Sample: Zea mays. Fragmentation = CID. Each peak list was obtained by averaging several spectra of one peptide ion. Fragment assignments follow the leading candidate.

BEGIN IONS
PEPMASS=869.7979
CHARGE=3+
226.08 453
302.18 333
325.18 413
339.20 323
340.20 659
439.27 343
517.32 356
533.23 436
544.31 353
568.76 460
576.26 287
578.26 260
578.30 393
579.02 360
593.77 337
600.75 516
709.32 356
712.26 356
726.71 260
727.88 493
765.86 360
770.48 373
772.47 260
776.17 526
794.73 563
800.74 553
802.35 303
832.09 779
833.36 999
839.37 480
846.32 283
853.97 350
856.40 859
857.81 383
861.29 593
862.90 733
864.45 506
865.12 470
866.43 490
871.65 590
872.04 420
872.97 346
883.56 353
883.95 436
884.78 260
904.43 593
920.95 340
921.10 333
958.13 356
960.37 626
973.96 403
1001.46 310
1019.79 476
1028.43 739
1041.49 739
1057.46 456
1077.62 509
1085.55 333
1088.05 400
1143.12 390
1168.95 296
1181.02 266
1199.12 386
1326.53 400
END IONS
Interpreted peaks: 544.31 = y4, 770.48 = y6, 883.56 = y7, 1077.62 = y9, 1085.55 = y18^2, 1199.12 = y20^2, 832.09 = y21^3, 339.20 = b3, 904.43 = b8, 1041.49 = b9, 765.86 = b13^2, 862.90 = b15^2, 1088.05 = b19-17^2
Interpretation: IPQVEAEHHLNFDGHLLLQQIR, strong, 90%
PTMs: none
Chemical formula: C117H183N35O33
Order not fixed by the main ion series: E5-H8, L10-D13, G14-H15, Q19-R22